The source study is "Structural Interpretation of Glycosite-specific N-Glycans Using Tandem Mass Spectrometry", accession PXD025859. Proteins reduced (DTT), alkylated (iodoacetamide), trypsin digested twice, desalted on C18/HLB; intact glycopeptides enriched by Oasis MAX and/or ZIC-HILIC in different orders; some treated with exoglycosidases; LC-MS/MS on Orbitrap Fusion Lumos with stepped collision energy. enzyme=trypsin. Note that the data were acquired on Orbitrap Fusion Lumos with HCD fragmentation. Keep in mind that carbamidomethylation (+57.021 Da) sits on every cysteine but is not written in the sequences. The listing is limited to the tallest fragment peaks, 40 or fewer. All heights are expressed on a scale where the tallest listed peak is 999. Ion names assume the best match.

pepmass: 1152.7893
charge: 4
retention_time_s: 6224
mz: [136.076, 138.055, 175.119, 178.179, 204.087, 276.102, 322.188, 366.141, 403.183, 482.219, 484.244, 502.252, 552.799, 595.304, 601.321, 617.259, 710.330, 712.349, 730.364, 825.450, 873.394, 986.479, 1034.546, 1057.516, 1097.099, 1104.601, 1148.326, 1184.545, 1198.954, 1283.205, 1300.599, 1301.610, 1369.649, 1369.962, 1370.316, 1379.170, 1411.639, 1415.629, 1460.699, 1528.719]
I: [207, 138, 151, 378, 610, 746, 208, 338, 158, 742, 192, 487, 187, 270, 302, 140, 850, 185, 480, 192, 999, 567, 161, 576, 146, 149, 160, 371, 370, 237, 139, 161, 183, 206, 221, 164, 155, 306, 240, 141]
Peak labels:
175.119 y1
322.188 y2
482.219 y3
595.304 y4
710.330 y5
873.394 y6
986.479 y7
1057.516 y8
1300.599 y10
1415.629 y11
1528.719 y12
403.183 b4
502.252 b5
601.321 b6
730.364 b7
1034.546 b19^2+
1379.170 b25^2+
1460.699 b26^2+
484.244 b5-18
712.349 b7-18
136.076 immonium Y
1301.610 y10 isotope
Interpretation: VSDTVVEPYNATLSIHQ[Deamidated]LVENTDETYCIDNEALYDICFR (30%) / VSDTVVEPYN[Deamidated]ATLSIHQLVENTDETYCIDNEALYDICFR (25%) / VSDTVVEPYNATLSIHQLVENTDETYCIDNEALYDICFR with an M+1 precursor (15%) / VSDTVVEPYNATLSIHQLVEN[Deamidated]TDETYCIDNEALYDICFR (10%) / something unlisted (20%)
Measured neutral mass: 4607.128 Da